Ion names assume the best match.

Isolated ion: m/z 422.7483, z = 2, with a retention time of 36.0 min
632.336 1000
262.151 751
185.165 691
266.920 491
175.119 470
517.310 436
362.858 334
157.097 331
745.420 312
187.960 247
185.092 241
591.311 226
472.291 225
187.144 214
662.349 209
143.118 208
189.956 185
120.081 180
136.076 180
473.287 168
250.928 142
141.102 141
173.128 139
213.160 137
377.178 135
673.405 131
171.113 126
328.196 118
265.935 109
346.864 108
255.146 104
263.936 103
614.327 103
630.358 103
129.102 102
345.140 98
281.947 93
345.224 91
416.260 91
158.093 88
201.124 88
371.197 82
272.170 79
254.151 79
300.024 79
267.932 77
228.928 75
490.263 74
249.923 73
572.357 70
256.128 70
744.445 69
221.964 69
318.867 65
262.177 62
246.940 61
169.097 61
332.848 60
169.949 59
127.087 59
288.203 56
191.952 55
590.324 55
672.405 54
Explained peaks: y1 +R 175.12, y2 +I 288.20, y3 +G 345.22, y4 +A 416.26, y5 +T 517.31, y6 +D 632.34, y7 +L 745.42, b2 +VL 213.16, y1-NH3 158.09, y3-NH3 328.20, y6-H2O 614.33, a2 185.17, internal DTAG 345.14
Assignment: VLDTAGIR
Probability correct: 99%
Mods: none; Calculated monoisotopic mass: 843.4814 Da; Error: +0.7 ppm; Matched intensity: 34%; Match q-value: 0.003; Taxon: Salpingoeca rosetta; Measured neutral mass: 843.482 Da; Residues the ladder does not order: none

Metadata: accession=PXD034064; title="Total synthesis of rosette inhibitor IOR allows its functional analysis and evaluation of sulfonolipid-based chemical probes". The protease used was trypsin.